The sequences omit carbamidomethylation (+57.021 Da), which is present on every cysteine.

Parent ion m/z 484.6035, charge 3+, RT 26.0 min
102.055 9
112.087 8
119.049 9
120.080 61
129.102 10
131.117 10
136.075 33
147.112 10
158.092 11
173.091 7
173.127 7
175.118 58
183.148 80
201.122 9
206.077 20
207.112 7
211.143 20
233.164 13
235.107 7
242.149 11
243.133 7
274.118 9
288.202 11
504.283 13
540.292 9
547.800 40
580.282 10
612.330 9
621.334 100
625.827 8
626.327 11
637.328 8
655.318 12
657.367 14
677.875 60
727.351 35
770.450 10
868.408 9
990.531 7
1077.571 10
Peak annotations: y1 (175.118) | y8^2+ (504.283) | y9^2+ (547.800) | y10^2+ (621.334) | y11^2+ (677.875) | b2 (211.143) | y1-NH3 (158.092) | y5-NH3 (657.367) | y6-NH3 (770.450) | y8-NH3 (990.531) | y9-NH3 (1077.571) | y10-H2O^2+ (612.330) | a2 (183.148) | internal FS-CO (207.112) | internal FS (235.107) | internal IE (243.133) | imm. E (102.055) | imm. R-NH3 (112.087) | imm. F (120.080) | imm. Y (136.075)
Best hit: PLFSGYIETLRR
Match confidence: 0.90
Mods: none
Elemental formula: C67H106N18O18
Theoretical neutral mass: 1450.7932 Da
Explained intensity: 71%
Backbone bonds with an ion: 5 of 11
Observed mass: 1450.789 Da

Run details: Species: Mus musculus. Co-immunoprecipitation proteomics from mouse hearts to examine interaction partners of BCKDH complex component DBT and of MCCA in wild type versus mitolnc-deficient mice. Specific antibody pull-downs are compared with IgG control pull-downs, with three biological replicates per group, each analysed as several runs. Experimental condition: genotype: wild type; treatment: anti-MCCA antibody pull-down. Protease: trypsin. Note that the data were acquired on Q Exactive with HCD fragmentation.